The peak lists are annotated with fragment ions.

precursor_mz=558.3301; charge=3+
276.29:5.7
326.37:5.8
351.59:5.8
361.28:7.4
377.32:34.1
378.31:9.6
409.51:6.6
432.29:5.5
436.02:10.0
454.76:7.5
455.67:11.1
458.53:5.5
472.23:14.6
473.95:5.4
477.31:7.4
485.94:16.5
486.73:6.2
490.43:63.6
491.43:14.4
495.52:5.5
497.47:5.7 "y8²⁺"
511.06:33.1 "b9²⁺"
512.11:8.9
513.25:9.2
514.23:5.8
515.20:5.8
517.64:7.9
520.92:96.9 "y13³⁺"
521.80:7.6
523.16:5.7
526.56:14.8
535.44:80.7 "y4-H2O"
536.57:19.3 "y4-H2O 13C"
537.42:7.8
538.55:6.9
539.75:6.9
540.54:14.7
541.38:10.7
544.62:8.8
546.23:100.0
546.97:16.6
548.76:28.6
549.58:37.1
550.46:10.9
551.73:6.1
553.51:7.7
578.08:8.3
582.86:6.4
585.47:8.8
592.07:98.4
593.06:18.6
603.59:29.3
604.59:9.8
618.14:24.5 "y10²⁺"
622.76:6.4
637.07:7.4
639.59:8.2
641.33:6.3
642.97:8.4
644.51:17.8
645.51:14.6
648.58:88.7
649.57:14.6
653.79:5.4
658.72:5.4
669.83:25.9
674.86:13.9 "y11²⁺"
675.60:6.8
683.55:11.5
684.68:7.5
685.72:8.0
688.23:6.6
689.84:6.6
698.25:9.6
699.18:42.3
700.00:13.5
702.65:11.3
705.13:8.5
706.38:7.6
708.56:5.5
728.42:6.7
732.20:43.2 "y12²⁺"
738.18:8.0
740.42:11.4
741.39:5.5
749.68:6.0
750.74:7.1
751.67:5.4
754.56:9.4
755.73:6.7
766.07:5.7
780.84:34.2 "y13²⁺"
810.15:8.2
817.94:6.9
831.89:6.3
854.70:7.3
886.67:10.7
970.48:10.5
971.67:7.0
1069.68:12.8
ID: LPDLLQLEVVHLQR (very likely)
Chemical formula: C76H129N21O21; Precursor error: +0.8 ppm; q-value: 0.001; Measured neutral mass: 1671.968 Da; Order not fixed by the main ion series: L5-Q6, L7-V9, V10-R14

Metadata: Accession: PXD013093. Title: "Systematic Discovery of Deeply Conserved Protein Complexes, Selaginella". Material from Selaginella moellendorffii was analysed. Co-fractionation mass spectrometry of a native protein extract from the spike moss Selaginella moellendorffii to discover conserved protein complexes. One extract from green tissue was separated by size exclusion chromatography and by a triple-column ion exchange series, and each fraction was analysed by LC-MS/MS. Experimental condition: run type: fraction series; material: green tissue; extract: native protein extract, size exclusion chromatography; fraction: SEC fraction 20. The protein sample was treated with trypsin for digestion. Instrument = Orbitrap Fusion Lumos. The fragment scans are low resolution (about ±0.5 m/z).